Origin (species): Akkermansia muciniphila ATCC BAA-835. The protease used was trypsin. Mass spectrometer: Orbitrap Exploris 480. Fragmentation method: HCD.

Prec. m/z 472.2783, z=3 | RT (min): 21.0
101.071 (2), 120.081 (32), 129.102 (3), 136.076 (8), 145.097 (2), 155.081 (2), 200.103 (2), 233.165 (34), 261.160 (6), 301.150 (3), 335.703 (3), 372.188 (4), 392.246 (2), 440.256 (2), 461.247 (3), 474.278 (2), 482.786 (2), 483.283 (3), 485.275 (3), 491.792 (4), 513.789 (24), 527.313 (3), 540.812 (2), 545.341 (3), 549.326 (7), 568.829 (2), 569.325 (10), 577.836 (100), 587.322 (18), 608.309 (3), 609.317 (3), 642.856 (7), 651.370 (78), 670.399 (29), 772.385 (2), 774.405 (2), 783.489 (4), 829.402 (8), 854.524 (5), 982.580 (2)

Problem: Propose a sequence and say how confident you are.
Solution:
- FITAQALPVKGNR (near certain)

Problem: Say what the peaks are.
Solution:
577.836	y11(2+)
233.165	a2
120.081	Imm-F
670.399	y6
569.325	y11-17(2+)
261.160	b2
854.524	y8
372.188	int. TAQA
783.489	y7
491.792	y9(2+)
483.283	y9-17(2+)
335.703	y6(2+)
301.150	int. TAQ
527.313	y10(2+)
101.071	Imm-Q
568.829	y11-18(2+)
200.103	int. AQ
474.278	y4
982.580	y9
392.246	y7(2+)

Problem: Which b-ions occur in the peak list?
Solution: b2.

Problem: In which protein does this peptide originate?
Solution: Alpha-2-macroglobulin domain protein (Amuc_1565, B2ULJ9), residues 190 to 202.

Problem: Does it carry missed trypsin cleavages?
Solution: 1 in total, after K10.

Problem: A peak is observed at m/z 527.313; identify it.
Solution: Ion y10(2+) is the peak at m/z 527.313: the last 10 residues (AQALPVKGNR), charge 2+.